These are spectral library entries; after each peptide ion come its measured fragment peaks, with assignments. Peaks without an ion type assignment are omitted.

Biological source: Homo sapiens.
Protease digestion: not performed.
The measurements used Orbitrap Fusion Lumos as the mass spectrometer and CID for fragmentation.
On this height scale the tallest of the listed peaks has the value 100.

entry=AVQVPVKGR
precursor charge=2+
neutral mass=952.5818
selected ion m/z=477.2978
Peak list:
175.118 (int. 9)[y(1)] 299.171 (int. 43)[b(3)] 383.731 (int. 9)[y(7)-NH3 2+] 392.245 (int. 17)[y(7) 2+] 398.240 (int. 9)[b(4)] 556.355 (int. 100)[y(5)]
655.426 (int. 20)[y(6)] 783.486 (int. 9)[y(7)]
Chance of being right: 98%

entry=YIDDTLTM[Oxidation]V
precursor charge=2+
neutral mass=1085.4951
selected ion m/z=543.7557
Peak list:
249.159 (int. 19)[a(2)] 265.121 (int. 28)[y(2)] 366.169 (int. 100)[y(3)] 479.252 (int. 22)[y(4)] 507.211 (int. 17)[b(4)] 511.754 (int. 19)[precursor-CH4SO 2+]
608.256 (int. 29)[b(5)] 721.340 (int. 88)[b(6)] 792.347 (int. 26)[y(7)-H2O] 804.373 (int. 23)[b(7)-H2O] 822.387 (int. 30)[b(7)] 969.422 (int. 82)[b(8)]
Chance of being right: 99%

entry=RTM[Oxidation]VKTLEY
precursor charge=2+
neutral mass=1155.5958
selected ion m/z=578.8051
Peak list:
293.113 (int. 10)[y(2)-H2O] 476.263 (int. 2)[a(4)] 479.262 (int. 6)[b(8)-H2O 2+] 488.266 (int. 11)[b(8) 2+] 504.259 (int. 13)[b(4)] 546.806 (int. 100)[precursor-CH4SO 2+]
632.355 (int. 13)[b(5)] 715.389 (int. 5)[b(6)-H2O] 846.484 (int. 13)[b(7)]
Chance of being right: 99%

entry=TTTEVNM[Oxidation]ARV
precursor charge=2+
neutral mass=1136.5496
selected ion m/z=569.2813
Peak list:
274.186 (int. 12)[y(2)] 345.224 (int. 29)[y(3)] 459.230 (int. 60)[y(8)-H2O 2+] 468.234 (int. 86)[y(8) 2+] 501.738 (int. 27)[b(9)-H2O 2+] 510.742 (int. 100)[b(9) 2+]
532.262 (int. 31)[b(5)] 606.302 (int. 75)[y(5)] 705.372 (int. 53)[y(6)] 834.412 (int. 33)[y(7)] 935.461 (int. 62)[y(8)]
Chance of being right: 99%

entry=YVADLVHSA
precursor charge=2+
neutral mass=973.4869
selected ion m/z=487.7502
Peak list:
235.144 (int. 42)[a(2)] 263.139 (int. 28)[b(2)] 314.146 (int. 6)[y(3)] 334.176 (int. 4)[b(3)] 413.214 (int. 7)[y(4)] 449.202 (int. 4)[b(4)]
526.298 (int. 4)[y(5)] 562.287 (int. 4)[b(5)] 641.325 (int. 9)[y(6)] 661.355 (int. 5)[b(6)] 694.352 (int. 4)[y(7)-H2O] 712.362 (int. 100)[y(7)]
798.413 (int. 2)[b(7)]
Chance of being right: 99%